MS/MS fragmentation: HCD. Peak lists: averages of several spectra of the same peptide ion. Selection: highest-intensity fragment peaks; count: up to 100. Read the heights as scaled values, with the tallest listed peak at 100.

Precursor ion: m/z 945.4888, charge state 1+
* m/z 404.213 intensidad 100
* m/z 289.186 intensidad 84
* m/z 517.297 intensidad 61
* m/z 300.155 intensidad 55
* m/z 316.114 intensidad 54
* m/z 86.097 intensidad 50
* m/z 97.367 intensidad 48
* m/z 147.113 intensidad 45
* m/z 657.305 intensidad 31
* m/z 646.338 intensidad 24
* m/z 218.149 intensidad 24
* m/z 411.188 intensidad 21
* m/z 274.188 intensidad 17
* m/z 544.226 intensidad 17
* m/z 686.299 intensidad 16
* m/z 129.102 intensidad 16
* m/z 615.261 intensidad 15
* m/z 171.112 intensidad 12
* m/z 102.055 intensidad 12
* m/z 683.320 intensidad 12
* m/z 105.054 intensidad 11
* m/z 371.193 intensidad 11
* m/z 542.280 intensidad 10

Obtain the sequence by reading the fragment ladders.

The neutral mass of the precursor (m/z 945.4888, 1+) is 944.482 Da.

y ladder as read from the C-terminus, with water plus a proton (19.018) as the base:
y1 147.113: +128.095 = K
y2 218.149: +71.036 = A
y3 289.186: +71.037 = A
y4 404.213: +115.027 = D
y5 517.297: +113.084 = L/I
y6 646.338: +129.041 = E
The last y ion falls 299.15 short of MH+, which corresponds to a gap that fits L/I + W (order open)

b ladder, starting at 1.007 for a proton, read from the N-terminus:
b2 171.112: +170.105 = a gap that fits A + V, or G + L/I (order open)
b3 300.155: +129.043 = E
b5 542.280: +242.125 = a gap that fits E + L/I, or K + N (order open)
b6 657.305: +115.025 = D
From the last b ion up to MH+ less water: 270.17 = an open gap

Reading, N- to C-terminus: <170.105>EELDAAK (unresolved stretches are given as masses). Any L could be I.

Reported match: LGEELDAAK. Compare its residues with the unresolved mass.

170.105 Da is LG, whose residues add up to 170.106.
Whole peptide: calculated 944.481 Da, measured 944.482.

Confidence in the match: confident, 99%
Assigned peaks: 404.213 -> y4+, 289.186 -> y3+, 517.297 -> y5+, 300.155 -> b3+, 316.114 -> int GEE, 86.097 -> L/I immonium, 147.113 -> y1+, 657.305 -> b6+, 646.338 -> y6+, 218.149 -> y2+, 411.188 -> b4-H2O+, 129.102 -> y1-H2O+, 171.112 -> b2+, 102.055 -> E immonium, 371.193 -> int LDAA, 542.280 -> b5+